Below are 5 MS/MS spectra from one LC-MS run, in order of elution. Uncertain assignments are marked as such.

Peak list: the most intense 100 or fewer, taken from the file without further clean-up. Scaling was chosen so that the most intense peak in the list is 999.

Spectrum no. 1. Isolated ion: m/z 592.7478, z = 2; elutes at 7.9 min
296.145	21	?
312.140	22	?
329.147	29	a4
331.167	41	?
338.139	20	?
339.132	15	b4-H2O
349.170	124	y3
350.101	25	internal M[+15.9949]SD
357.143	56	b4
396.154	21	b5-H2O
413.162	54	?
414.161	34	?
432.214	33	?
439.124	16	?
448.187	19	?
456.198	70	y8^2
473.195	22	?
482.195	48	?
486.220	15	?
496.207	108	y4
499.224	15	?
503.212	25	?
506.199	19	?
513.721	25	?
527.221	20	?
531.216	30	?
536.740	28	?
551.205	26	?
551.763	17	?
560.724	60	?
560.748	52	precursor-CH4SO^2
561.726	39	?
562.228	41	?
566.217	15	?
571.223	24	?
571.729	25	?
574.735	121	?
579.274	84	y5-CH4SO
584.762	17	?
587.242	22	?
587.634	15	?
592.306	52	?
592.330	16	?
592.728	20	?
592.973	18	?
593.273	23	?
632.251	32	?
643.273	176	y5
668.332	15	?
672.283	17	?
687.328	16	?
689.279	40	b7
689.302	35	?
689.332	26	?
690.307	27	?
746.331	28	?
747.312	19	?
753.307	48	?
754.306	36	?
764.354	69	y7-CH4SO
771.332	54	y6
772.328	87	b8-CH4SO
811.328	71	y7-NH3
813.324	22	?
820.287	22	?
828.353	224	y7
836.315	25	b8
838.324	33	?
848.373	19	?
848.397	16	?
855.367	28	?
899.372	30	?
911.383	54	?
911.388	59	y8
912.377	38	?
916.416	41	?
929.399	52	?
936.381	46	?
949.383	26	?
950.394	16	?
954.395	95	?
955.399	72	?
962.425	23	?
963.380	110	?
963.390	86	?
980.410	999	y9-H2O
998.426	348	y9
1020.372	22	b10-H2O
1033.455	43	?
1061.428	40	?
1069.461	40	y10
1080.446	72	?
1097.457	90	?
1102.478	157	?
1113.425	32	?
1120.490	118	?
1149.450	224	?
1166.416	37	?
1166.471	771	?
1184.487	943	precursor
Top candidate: DAST[-18.0106]GQFM[+15.9949]SDK
Reliability: uncertain
Could also be: DAS[-18.0106]TGQFM[+15.9949]SDK - uncertain

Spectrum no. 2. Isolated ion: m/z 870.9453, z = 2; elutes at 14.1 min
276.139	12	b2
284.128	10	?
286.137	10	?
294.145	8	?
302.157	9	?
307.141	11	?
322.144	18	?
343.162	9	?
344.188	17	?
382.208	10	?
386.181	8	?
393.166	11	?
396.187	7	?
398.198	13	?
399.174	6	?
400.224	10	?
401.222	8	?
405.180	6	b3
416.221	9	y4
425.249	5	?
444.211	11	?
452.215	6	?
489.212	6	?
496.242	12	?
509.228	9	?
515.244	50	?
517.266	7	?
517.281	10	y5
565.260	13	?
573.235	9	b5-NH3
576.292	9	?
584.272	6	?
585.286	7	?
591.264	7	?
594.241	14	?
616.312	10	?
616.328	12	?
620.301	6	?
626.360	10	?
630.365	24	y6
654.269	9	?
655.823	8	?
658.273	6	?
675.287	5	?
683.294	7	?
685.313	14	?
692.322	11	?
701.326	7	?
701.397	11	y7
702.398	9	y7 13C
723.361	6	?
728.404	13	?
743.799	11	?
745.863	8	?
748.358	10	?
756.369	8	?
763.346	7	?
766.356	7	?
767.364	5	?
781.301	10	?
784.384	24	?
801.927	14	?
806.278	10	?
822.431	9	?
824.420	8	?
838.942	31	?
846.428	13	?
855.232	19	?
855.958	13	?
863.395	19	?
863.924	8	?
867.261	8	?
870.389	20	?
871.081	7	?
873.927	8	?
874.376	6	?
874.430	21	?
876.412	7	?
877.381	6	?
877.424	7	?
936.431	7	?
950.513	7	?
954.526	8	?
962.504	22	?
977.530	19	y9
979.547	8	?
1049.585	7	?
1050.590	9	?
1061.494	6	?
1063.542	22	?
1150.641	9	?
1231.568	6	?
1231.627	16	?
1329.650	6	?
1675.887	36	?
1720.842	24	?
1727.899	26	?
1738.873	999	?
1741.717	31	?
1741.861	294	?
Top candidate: M[+15.9949]KEGQTAIYALTGPSR with an M+2 precursor
Reliability: favoured

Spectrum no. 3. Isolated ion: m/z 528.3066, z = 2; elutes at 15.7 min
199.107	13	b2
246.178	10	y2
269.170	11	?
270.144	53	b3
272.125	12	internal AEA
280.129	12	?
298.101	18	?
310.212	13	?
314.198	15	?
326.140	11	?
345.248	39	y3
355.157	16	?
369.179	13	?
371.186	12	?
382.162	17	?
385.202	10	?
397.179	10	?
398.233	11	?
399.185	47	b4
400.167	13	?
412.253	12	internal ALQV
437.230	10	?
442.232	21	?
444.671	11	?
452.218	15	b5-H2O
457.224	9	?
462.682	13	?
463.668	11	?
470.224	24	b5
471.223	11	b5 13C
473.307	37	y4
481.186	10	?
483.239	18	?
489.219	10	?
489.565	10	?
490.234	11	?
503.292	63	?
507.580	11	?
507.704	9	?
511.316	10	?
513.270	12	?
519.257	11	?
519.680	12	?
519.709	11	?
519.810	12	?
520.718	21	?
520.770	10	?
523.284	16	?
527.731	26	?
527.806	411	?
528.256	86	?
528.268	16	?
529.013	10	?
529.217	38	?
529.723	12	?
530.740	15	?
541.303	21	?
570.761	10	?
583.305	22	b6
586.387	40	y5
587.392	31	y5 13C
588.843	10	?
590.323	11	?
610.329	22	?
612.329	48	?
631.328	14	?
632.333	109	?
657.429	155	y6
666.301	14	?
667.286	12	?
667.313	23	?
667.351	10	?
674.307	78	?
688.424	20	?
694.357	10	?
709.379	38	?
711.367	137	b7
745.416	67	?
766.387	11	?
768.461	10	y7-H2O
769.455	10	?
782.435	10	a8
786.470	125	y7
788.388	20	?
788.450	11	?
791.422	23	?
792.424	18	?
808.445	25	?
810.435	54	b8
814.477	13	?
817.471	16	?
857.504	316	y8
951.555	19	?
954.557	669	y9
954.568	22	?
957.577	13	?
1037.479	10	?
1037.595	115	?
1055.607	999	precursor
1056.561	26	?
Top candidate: TPAEALQVVK
Reliability: secure
Elemental formula: C47H82N12O15
Monoisotopic mass: 1054.6023 Da
Intensity explained: 59%
Source protein: Thioredoxin domain (Amuc_0147, B2ULU7)
Order taken from the database: V9-K10

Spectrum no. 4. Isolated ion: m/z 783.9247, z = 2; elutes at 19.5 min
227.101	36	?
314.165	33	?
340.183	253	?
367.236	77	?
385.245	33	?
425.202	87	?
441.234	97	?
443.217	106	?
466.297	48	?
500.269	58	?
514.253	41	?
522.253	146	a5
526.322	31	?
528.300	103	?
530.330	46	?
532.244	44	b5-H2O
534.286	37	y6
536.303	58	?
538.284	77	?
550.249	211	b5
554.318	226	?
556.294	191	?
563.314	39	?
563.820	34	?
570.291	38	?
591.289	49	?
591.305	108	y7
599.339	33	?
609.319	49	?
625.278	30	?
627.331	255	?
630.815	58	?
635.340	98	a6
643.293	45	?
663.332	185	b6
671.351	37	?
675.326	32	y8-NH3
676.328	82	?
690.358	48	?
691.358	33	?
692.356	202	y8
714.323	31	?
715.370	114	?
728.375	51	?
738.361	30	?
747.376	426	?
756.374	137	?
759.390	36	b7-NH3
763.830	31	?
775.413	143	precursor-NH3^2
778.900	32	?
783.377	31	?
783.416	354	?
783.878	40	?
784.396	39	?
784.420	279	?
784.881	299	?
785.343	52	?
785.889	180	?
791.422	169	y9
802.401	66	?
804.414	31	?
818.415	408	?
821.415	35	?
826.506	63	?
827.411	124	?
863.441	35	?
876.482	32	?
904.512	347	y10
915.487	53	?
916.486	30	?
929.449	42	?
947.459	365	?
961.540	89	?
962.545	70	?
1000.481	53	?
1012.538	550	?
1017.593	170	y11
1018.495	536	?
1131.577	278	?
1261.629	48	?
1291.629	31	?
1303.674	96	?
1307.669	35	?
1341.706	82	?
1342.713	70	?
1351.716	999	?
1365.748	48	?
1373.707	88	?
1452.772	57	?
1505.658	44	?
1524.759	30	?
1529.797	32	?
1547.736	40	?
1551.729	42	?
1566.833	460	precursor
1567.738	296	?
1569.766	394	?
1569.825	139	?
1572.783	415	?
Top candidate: YTN[+0.9840]GLILVTGSVGSGK
Reliability: favoured

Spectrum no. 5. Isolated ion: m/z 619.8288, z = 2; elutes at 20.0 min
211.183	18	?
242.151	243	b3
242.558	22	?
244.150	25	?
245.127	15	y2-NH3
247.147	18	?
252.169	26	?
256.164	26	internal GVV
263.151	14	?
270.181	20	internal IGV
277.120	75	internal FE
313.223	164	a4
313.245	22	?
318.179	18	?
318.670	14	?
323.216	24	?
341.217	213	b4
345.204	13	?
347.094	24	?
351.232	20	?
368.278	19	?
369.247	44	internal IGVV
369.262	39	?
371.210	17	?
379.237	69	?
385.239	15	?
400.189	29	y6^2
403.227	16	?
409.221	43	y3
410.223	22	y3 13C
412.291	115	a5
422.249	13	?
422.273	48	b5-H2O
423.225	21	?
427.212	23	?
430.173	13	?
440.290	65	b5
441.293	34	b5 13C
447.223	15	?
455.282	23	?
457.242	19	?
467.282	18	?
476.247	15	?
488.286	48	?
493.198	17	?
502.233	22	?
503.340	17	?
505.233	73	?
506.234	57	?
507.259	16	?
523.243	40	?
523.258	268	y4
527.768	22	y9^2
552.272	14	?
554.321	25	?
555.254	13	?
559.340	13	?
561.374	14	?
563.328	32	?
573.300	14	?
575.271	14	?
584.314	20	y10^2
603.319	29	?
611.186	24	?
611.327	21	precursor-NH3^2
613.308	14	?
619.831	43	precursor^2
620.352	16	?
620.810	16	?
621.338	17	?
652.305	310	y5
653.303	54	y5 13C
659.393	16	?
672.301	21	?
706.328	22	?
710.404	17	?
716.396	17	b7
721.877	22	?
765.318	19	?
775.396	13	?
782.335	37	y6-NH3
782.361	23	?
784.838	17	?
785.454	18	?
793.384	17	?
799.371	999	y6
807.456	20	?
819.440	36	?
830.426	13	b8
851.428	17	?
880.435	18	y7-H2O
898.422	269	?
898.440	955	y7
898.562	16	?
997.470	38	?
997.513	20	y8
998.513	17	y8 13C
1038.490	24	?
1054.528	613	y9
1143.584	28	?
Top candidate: AIGVVFENFSR
Reliability: secure
Elemental formula: C57H87N15O16
Monoisotopic mass: 1237.6455 Da
Intensity explained: 72%
Source protein: Glycosyl transferase family 8 (Amuc_0753, B2UQ54)
Order taken from the database: F9-R11

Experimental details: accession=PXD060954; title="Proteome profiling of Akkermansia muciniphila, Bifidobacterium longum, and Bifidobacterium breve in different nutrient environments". Species of origin: Akkermansia muciniphila ATCC BAA-835. Cell pellets lysed in 8 M urea, reduced, FASP alkylation and trypsin digestion, C18 ZipTip desalting; nanoElute C18 (25 cm Aurora) separation on a timsTOF Pro in positive DDA-PASEF mode; spectral counting (NSAF) quantification. Sample conditions: strain: ATCC BAA-835; treatment: monoculture; medium: BHI base medium; material: cell pellet; time: 24 h. Digest: trypsin. These spectra were measured on timsTOF Pro.